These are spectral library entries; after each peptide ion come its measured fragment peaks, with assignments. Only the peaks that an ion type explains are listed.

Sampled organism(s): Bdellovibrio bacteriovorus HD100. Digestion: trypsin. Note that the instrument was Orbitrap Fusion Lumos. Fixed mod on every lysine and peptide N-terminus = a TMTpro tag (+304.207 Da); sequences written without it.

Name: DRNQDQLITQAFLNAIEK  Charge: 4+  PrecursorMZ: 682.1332
120.080 20 immonium F
186.087 5 internal NA
228.134 6 internal LN
230.113 3 internal TQ
299.171 5 internal LNA
301.149 4 internal TQA
375.202 3 internal FLN
451.319 39 y1
467.237 13 b5^2
531.264 10 b6^2
562.350 9 y2-H2O
580.361 74 y2
587.809 26 b7^2
644.350 41 b8^2
685.868 15 b9-H2O^2
693.445 29 y3
694.875 24 b9^2
749.900 15 b10-H2O^2
758.903 48 b10^2
794.422 100 b11^2
867.955 32 b12^2
878.526 10 y5
924.495 4 b13^2
933.472 4 b5
981.523 4 b14^2
1017.039 4 b15^2
1174.616 3 b7
1287.697 5 b8
Confidence: confident

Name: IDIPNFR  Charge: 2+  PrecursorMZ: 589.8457
212.102 5 internal PN
305.160 5 y2-NH3
305.214 3 cleaved tag
322.185 3 y2
359.171 3 internal PNF
390.303 4 a1
418.298 6 b1
419.203 7 y3-NH3
516.254 21 y4-NH3
533.279 20 y4
533.324 45 b2
618.413 4 a3
629.337 6 y5-NH3
646.360 100 y5
744.365 2 y6-NH3
761.392 6 y6
857.503 5 b5
Confidence: probable

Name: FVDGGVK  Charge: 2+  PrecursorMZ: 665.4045
305.214 33 cleaved tag
424.287 32 a1
451.319 78 y1
452.282 100 b1
523.354 12 a2
550.388 14 y2
551.350 53 b2
607.409 20 y3
656.398 10 precursor-H2O^2
723.401 18 b4
752.426 4 a5
761.443 3 y5-H2O
762.434 2 y5-NH3
779.457 64 y5
780.416 35 b5
851.494 20 a6
878.525 52 y6
879.488 43 b6
Confidence: confident